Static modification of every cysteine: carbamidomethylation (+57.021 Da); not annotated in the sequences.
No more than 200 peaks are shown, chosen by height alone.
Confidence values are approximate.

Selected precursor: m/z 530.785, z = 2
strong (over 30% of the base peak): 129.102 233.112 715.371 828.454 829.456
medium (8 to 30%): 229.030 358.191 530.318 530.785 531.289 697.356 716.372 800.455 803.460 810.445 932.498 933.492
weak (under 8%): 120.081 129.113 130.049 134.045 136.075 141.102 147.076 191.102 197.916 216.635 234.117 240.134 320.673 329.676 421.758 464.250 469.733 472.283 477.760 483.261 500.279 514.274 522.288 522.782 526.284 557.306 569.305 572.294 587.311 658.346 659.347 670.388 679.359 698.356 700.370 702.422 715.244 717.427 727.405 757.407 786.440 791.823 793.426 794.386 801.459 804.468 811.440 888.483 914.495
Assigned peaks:
mz,ion
134.045,y(1)
233.112,y(2)
234.117,y(2) isotope
240.134,b(2)-NH3
320.673,b(7)-H2O 2+
329.676,b(7) 2+
358.191,b(8) 2+
472.283,a(5)
483.261,b(5)-NH3
500.279,b(5)
530.785,p 2+
531.289,p 2+ isotope
569.305,b(6)-H2O
587.311,b(6)
658.346,b(7)
659.347,b(7) isotope
697.356,b(8)-H2O
698.356,b(8)-H2O isotope
715.371,b(8)
716.372,b(8) isotope
800.455,a(9)
801.459,a(9) isotope
810.445,b(9)-H2O
828.454,b(9)
829.456,b(9) isotope
Plausible peptides:
* KQTAASAGLVD (prob. 0.99)
Monoisotopic mass: 1059.5560 Da | Share of listed intensity explained: 65% | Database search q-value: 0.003 | Protein: Synapsin-2 (SYN2, Q92777) | Location: 91-101 | Protein's organism: Homo sapiens | Specificity: one end was not made by the enzyme

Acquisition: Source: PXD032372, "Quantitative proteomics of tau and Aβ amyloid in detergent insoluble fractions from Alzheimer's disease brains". The origin of the sample is Homo sapiens. Sample conditions: material: frontal cortex; clinical group: Alzheimer's disease. Digest: Lys-N. For these measurements the instrument was Orbitrap Eclipse and fragmentation was done by HCD.